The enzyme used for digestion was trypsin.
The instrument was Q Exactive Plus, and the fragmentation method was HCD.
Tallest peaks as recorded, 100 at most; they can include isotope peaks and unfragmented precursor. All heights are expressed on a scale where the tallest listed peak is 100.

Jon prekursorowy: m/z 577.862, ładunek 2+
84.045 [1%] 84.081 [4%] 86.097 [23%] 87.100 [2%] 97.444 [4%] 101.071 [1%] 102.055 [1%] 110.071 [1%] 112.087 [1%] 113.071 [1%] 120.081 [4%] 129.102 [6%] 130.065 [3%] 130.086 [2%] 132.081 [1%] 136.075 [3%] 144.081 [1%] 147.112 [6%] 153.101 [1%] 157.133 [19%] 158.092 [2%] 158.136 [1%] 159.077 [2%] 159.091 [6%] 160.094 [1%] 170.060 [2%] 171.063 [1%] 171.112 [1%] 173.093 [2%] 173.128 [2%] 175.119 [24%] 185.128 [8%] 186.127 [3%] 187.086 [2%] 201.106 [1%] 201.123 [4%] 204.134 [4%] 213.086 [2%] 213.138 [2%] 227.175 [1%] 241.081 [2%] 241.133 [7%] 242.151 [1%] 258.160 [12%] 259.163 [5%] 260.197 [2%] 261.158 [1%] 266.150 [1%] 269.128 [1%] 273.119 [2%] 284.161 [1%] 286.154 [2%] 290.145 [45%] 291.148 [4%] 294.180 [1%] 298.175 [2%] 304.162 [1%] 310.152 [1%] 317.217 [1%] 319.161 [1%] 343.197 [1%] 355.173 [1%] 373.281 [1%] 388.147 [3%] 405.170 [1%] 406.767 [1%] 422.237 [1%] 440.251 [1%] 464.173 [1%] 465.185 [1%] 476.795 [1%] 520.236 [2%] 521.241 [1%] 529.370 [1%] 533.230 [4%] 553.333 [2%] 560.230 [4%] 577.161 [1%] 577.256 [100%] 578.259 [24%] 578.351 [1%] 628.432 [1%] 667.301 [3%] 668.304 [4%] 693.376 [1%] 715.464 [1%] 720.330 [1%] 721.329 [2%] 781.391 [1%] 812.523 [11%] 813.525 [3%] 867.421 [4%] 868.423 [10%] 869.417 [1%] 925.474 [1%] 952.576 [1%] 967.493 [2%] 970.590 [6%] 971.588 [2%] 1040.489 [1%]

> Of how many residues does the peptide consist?
It contains 12 residues.

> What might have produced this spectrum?
AIGTPSVGVLLK [high]

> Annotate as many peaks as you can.
86.097 = imm L/I, 157.133 = a2, 812.523 = y8, 185.128 = b2, 129.102 = y1-H2O, 970.590 = y10, 147.112 = y1, 84.081 = imm K-NH3, 813.525 = y8 M+1, 130.086 = y1-NH3, 971.588 = y10 M+1, 87.100 = imm L/I M+1, 260.197 = y2, 553.333 = PSVGVL internal, 242.151 = b3, 715.464 = y7, 158.136 = a2 M+1, 373.281 = y3, 952.576 = y10-H2O, 529.370 = y5, 440.251 = b5, 628.432 = y6, 476.795 = y10-H2O²⁺, 343.197 = b4, 284.161 = PSV internal, 266.150 = PSV-H2O internal, 406.767 = y8²⁺, 422.237 = b5-H2O

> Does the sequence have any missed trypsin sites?
The peptide contains none.

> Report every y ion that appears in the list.
y1, y2, y3, y5, y6, y7, y8 and y10.

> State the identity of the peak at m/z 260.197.
m/z 260.197 is y2: the last 2 residues (LK), charge 1+.